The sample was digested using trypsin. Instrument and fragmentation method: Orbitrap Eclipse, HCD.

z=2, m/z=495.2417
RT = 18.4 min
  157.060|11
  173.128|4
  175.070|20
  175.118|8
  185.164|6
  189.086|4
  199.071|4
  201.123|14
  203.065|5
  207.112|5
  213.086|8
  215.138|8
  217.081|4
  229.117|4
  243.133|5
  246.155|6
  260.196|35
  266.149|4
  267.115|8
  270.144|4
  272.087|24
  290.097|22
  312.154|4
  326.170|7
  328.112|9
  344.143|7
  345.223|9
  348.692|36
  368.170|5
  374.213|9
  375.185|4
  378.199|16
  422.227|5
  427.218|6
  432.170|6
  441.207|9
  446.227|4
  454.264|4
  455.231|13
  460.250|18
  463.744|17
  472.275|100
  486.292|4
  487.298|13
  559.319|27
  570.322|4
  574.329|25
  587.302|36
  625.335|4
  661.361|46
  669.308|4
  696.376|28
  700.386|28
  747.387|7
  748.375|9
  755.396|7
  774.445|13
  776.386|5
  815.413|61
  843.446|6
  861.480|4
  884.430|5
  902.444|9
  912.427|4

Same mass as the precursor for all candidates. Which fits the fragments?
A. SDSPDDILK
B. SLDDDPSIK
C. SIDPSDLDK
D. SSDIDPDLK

Answer: D

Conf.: 0.99
Peak identities: b2-H2O (157.060), b2 (175.070), internal-DI-CO (201.123), internal-SD (203.065), internal-DP (213.086), internal-DI (229.117), y2 (260.196), b3-H2O (272.087), b3 (290.097), internal-IDP (326.170), internal-DPD (328.112), internal-DID (344.143), y4-H2O (454.264), y4 (472.275), y5 (587.302), y6 (700.386), y7 (815.413), y8-H2O (884.430), y8 (902.444)